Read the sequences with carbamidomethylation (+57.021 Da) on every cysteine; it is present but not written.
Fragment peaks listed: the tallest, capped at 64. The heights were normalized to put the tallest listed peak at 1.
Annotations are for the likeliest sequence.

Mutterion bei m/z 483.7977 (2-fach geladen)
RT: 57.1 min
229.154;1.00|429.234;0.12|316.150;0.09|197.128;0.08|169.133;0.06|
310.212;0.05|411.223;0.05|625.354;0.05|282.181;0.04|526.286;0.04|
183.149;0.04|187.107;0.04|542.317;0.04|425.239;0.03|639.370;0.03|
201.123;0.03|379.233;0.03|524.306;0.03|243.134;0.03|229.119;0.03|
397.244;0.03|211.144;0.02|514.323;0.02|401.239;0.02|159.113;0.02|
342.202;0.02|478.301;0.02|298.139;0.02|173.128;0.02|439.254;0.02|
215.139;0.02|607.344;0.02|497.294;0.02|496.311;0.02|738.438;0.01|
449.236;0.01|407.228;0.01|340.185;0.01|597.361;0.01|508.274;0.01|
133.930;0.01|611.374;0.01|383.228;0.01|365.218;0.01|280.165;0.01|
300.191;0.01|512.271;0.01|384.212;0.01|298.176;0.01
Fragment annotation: int. SV-CO 159.113 | int. PV-CO 169.133 | a2 173.128 | int. SV 187.107 | int. PV 197.128 | b2 201.123 | y2-H2O 211.144 | int. EL-CO 215.139 | int. VE 229.119 | y2 229.154 | int. EL 243.134 | b3-H2O 282.181 | int. SVE-H2O 298.139 | b3 300.191 | y3-H2O 310.212 | int. SVE 316.150 | int. ELP 340.185 | int. VEL 342.202 | a4 401.239 | b4-H2O 411.223 | b4 429.234 | int. VELP 439.254 | a5 514.323 | b5-H2O 524.306 | b5 542.317 | a6 611.374 | b6 639.370 | b7 738.438
Candidates:
  ISVELPVPI - almost certain, 99%
Molecular formula: C46H79N9O13
Theoretical neutral mass: 965.5797 Da
Precursor mass error: +1.2 ppm
Share of listed intensity explained: 82%
Backbone bonds with an ion: 6 of 8
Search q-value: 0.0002
Taxon: Homo sapiens
Observed mass: 965.581 Da

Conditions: The biological material was derived from Homo sapiens. Experimental condition: material: right atrium biopsy; clinical group: mitral valve regurgitation; fraction: 11. The peptides result from digestion with trypsin. MS/MS on Q Exactive, fragmentation by HCD.